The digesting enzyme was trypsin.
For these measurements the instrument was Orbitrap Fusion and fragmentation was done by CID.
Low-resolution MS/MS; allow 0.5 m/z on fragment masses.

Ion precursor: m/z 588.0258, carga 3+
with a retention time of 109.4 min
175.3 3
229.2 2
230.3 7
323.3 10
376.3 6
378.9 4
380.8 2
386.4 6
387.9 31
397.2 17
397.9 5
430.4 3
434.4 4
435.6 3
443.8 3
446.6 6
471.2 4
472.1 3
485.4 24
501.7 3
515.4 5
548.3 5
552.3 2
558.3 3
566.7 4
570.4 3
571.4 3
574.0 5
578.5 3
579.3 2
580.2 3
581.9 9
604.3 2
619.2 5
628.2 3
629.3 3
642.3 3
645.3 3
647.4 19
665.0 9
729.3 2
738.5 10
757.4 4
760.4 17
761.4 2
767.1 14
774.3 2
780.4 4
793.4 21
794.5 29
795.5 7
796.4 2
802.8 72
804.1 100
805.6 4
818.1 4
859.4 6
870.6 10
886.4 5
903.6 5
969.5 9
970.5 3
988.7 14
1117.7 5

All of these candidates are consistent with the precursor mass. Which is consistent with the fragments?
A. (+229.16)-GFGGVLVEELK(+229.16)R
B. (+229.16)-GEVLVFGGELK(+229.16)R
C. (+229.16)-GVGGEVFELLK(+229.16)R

The peptide is (+229.16)-GFGGVLVEELK(+229.16)R (A). The matched b and y ions number 18 for A, 11 for B and 9 for C.

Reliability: high, 99%
Identified fragments: 387.9 is y4++ | 794.5 is b11++ | 647.4 is b5 | 760.4 is b6 | 988.7 is b8 | 323.3 is y3++ | 738.5 is y11++ | 665.0 is y10++ | 581.9 is prec-H2O+++ | 859.4 is b7 | 515.4 is y2-NH3 | 548.3 is b4 | 1117.7 is b9 | 903.6 is y5 | 434.4 is b2 | 757.4 is y4-NH3 | 558.3 is y7++ | 430.4 is b7++ | 175.3 is y1 | 761.4 is b6 isotope | 380.8 is b6++